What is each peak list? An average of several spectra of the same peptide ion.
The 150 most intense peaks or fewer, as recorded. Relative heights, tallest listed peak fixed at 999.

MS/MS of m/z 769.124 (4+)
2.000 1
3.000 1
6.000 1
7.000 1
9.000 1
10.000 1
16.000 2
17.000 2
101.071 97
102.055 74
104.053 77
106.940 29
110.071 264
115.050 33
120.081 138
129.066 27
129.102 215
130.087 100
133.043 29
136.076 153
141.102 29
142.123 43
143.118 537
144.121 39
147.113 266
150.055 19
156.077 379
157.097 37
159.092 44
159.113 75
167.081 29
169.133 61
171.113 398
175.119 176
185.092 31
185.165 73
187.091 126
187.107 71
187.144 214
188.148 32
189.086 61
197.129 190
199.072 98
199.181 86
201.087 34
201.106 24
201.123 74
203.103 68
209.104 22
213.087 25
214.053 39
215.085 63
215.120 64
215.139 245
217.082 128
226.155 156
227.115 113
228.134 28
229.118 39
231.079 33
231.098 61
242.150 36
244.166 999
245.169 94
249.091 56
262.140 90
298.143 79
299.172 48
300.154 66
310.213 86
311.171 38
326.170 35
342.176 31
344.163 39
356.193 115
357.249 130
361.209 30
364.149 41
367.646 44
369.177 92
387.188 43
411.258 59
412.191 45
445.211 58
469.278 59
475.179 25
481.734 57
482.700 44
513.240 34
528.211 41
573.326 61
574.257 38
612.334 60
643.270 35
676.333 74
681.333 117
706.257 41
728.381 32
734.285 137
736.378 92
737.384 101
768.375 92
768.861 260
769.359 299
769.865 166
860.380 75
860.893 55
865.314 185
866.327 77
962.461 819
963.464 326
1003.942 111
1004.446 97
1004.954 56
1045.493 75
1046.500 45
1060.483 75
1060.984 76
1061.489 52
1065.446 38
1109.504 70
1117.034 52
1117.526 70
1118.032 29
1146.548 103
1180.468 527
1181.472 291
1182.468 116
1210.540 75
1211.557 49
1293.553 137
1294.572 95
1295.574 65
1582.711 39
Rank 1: AVESVGGQLLITADHGNAEQMRDPATGQAH (0.90)
PTMs: none | Calculated monoisotopic mass: 3072.4683 Da | Matched intensity: 25% | Source protein: 2,3-bisphosphoglycerate-independent phosphoglycerate mutase (gpmI, P37689) | Order taken from the database: A1-V2, V5-L9, T12-D14, G16-D23, P24-A25, G27-Q28
Fragment matches: {"156.077": "y1 +H", "227.115": "y2 +A", "412.191": "y4 +GQ", "513.240": "y5 +T", "681.333": "y7 +PA", "1582.711": "y15", "860.380": "y16^2 +H", "1003.942": "y19^2 +TAD", "1060.483": "y20^2 +I", "1117.034": "y21^2 +L", "171.113": "b2 +AV", "300.154": "b3 +E", "387.188": "b4 +S", "209.104": "y2-H2O", "369.177": "b4-H2O", "737.384": "b15-H2O^2", "143.118": "a2", "299.172": "internal GQL", "342.176": "internal VGGQ", "356.193": "internal GGQL", "101.071": "Imm-Q", "102.055": "Imm-E", "104.053": "Imm-M", "110.071": "Imm-H", "144.121": "a2 isotope", "860.893": "y16^2 isotope", "1004.446": "y19^2 isotope", "1004.954": "y19^2 2nd isotope", "1060.984": "y20^2 isotope", "1061.489": "y20^2 2nd isotope", "1117.526": "y21^2 isotope", "1118.032": "y21^2 2nd isotope"}

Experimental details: The sample originates from Escherichia coli. Fragmented by HCD.